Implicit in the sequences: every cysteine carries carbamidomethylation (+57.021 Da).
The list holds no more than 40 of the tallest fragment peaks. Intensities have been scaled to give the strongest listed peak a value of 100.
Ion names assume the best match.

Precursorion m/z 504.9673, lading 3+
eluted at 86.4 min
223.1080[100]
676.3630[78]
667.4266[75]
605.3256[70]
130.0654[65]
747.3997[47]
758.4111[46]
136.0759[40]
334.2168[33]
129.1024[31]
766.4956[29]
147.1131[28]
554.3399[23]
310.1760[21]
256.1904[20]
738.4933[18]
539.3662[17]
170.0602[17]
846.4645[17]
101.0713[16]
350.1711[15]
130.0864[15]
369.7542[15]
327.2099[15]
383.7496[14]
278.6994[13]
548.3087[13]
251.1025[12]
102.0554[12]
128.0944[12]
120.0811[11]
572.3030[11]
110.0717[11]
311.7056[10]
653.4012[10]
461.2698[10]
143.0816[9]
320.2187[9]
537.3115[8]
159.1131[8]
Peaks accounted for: [(147.1131, "y1 +K"), (461.2698, "y4 +SNL"), (548.3087, "y5 +S"), (605.3256, "y6 +G"), (676.3630, "y7 +A"), (747.3997, "y8 +A"), (846.4645, "y9 +V"), (327.2099, "b3 +IGR"), (539.3662, "b5 +VI"), (667.4266, "b6 +Q"), (334.2168, "b6^2+"), (766.4956, "b7 +V"), (383.7496, "b7^2+"), (129.1024, "y1-H2O"), (130.0864, "y1-NH3"), (738.4933, "a7"), (143.0816, "int AA"), (101.0713, "imm Q")]
Candidate: IGRVIQVAAGSSNLK
Reliability: 99%
Alternative assignments: none
Mods: none; Explained intensity: 52%; Precursor neutral mass: 1511.880 Da; Residues the ladder does not order: I1-R3, V4-I5, S12-L14

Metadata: Sample source (organism): Homo sapiens. The sample: method: Q Exactive, LC-MS/MS. Peptide fragmentation: HCD.